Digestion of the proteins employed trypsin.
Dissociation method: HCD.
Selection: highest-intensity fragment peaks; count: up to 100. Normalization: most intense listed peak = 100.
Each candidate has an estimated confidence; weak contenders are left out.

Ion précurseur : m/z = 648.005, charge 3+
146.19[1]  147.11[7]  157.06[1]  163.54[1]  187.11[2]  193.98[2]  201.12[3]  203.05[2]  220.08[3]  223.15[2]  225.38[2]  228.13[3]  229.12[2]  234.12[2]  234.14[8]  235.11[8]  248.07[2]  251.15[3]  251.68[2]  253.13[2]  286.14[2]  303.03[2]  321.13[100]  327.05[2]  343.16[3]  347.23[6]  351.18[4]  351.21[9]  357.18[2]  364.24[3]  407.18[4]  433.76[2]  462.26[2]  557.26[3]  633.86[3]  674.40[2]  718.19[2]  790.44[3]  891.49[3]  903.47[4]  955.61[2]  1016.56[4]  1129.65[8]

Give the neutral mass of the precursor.
1940.993 Da, i.e. (m/z − 1.00728) × 3.

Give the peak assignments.
- y1, 147.11
- a2, 220.08
- y2, 234.14
- b2, 248.07
- internal IND, 343.16
- y3, 347.23
- internal LLH, 364.24
- b7^2+, 407.18
- y4, 462.26
- y11^2+, 633.86
- y6, 674.40
- y14^2+, 790.44
- y16^2+, 891.49
- y8, 903.47
- y9, 1016.56
- y10, 1129.65

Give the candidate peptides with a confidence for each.
C[Carbamidomethyl]SDSLLHIINDVLDISK
Reliability: almost certain